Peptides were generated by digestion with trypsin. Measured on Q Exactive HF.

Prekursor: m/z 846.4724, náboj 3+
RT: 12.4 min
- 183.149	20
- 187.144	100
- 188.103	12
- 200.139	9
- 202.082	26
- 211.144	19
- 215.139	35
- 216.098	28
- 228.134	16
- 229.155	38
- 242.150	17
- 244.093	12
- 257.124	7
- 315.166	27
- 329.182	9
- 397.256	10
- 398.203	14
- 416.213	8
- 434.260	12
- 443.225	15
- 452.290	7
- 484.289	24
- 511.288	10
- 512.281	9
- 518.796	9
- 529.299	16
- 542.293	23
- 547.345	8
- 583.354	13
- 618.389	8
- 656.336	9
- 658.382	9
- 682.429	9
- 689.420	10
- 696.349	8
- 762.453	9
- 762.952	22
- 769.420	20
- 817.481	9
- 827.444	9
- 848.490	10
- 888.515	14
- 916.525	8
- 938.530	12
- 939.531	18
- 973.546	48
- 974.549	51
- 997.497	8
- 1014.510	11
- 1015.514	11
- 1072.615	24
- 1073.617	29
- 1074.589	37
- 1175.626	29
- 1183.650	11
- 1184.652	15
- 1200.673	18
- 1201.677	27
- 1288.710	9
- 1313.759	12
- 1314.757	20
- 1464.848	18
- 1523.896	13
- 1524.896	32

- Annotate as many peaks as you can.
    397.256 y3
  484.289 y4
  583.354 y5
  682.429 y6
  916.525 y8
  973.546 y9
  1072.615 y10
  1200.673 y11
  1313.759 y12
  1523.896 y14
  762.453 y14^2+
  215.139 b2
  416.213 b4
  529.299 b5
  1014.510 b9
  1183.650 y11-17
  398.203 b4-18
  511.288 b5-18
  187.144 a2
  315.166 int(ISN)
  452.290 int(PIIQ)
  974.549 y9 isotope
  1015.514 b9 isotope
  1073.617 y10 isotope
  1184.652 y11-17 isotope
  1201.677 y11 isotope

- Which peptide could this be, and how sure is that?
    TISNLLENEPIIQVGSFVVSHLK - 0.99

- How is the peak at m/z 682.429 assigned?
  m/z 682.429 is y6: the last 6 residues (VVSHLK), charge 1+.